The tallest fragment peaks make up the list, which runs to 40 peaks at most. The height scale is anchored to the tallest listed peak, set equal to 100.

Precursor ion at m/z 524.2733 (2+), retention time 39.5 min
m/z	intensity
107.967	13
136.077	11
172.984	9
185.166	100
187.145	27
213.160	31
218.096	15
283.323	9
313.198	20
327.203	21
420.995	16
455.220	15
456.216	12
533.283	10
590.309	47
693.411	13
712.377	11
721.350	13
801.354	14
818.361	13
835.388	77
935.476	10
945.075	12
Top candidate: LVNMGGYTGK[+8.0142] 99%
Modifications: a heavy SILAC label on K10 | Calculated monoisotopic mass: 1046.5310 Da | Bonds covered: 5 of 9 | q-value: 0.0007 | Residues the ladder does not order: L1-V2, G6-Y7, T8-K10
Ions assigned:
136.08  immonium Y
185.17  a2
213.16  b2
313.20  y3
327.20  b3
533.28  y5
590.31  y6
721.35  y7
818.36  y8-NH3
835.39  y8

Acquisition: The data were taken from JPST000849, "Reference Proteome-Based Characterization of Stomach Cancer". Sample from Homo sapiens. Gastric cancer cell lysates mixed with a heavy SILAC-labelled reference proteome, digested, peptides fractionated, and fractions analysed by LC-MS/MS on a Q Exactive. Sample conditions: strain: SNU-5; material: cells; health: stomach cancer; fraction: fraction 7. Cleaved with trypsin. Tandem mass spectra were obtained on Q Exactive by means of HCD fragmentation.